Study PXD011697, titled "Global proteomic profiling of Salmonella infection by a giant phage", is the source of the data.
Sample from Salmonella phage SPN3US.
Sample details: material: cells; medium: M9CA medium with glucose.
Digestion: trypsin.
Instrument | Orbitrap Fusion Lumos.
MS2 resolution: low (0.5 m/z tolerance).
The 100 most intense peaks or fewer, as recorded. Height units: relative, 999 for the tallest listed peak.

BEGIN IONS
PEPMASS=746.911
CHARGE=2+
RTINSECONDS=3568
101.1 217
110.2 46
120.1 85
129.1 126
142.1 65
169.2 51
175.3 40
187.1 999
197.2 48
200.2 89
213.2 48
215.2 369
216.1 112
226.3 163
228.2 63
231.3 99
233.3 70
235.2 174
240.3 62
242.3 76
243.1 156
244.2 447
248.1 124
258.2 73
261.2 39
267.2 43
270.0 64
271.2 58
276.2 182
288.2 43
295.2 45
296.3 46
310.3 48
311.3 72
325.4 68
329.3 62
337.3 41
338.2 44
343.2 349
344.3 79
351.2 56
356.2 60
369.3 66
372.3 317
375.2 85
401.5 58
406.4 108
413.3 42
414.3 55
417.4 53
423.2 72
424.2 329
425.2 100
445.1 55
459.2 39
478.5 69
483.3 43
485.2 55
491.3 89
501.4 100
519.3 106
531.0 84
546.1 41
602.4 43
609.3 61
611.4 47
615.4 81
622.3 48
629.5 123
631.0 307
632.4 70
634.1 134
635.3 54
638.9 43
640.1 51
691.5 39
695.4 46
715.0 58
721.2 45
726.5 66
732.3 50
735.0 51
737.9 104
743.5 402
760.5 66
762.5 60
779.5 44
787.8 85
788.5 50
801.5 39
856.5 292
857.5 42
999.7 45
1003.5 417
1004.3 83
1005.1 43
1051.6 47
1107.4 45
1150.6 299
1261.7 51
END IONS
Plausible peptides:
- TLQFFINQEKPK | 99%
Intensity explained: 48%
Cleavages seen: 9 of 11
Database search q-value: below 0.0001
From protein: Peptidase M15 (SPN3US_0158, G5DEQ1)
Order not shown by the fragments: T1-L2, P11-K12
Ion assignments: 187.1 = a2, 244.2 = y2, 1003.5 = y8, 743.5 = y6, 215.2 = b2, 343.2 = b3, 372.3 = y3, 631.0 = y10-H2O^2, 1150.6 = y9, 856.5 = y7, 129.1 = y1-H2O, 629.5 = y5, 737.9 = p-H2O^2, 501.4 = y4, 120.1 = Imm-F, 1004.3 = y8 isotope, 726.5 = y6-NH3, 609.3 = a5, 1261.7 = y10-NH3, 732.3 = b6-H2O, 197.2 = b2-H2O, 611.4 = y5-H2O, 483.3 = y4-H2O, 857.5 = y7 isotope